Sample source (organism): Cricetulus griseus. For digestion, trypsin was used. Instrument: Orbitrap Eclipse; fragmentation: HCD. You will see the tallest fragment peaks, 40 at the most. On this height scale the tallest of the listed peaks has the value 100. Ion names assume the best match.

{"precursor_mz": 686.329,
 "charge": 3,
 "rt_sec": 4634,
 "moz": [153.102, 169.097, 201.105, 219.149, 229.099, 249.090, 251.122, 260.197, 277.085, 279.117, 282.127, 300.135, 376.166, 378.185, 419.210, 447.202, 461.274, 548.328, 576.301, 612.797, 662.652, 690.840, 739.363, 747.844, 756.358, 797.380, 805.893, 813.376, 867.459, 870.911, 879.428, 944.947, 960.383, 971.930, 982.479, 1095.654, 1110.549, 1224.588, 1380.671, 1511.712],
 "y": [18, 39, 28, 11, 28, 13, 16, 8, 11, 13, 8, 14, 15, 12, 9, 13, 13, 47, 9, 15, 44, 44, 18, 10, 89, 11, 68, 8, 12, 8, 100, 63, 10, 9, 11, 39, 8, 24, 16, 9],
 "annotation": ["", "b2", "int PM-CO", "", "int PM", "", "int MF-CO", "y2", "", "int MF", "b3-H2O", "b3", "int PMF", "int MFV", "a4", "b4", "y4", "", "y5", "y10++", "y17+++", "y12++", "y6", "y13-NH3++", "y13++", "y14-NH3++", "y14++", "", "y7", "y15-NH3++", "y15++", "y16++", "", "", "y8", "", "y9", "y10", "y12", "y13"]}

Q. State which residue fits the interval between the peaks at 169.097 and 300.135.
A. The step is 131.038; methionine (M) has residue mass 131.040 and matches it.

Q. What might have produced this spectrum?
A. APMFVMGVNQDKYDNSLK
Confidence: near certain